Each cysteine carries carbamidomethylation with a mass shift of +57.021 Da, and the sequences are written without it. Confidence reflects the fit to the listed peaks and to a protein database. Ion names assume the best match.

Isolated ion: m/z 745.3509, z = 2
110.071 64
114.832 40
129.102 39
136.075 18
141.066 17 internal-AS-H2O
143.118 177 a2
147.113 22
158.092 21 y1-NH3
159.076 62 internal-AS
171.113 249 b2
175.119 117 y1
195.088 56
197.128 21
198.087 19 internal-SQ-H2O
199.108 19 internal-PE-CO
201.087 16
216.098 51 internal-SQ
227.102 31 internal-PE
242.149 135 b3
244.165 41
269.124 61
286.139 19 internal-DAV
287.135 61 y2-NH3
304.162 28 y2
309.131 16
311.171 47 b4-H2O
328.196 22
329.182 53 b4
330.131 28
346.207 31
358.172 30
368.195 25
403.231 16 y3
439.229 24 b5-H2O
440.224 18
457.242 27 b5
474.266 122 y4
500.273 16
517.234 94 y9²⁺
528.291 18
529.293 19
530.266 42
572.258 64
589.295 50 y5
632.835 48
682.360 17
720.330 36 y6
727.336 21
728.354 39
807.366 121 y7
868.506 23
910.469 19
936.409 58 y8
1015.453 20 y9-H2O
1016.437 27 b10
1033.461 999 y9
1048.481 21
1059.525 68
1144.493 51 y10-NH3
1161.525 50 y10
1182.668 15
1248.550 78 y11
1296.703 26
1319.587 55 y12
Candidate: AVASQPESMDAVER 0.99
Modified residues: none; Formula: C60H100N18O24S; Calculated monoisotopic mass: 1488.6879 Da; Precursor error: -0.4 ppm; Cleavages seen: 12 of 13; Protein: 4'-phosphopantetheine phosphatase (Pank4, Q80YV4); Taxon: Mus musculus; Precursor neutral mass: 1488.687 Da

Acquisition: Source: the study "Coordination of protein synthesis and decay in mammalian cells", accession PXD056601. The origin of the sample is Mus musculus. Enzyme: trypsin. Fragmentation: HCD; instrument: Orbitrap Exploris 480.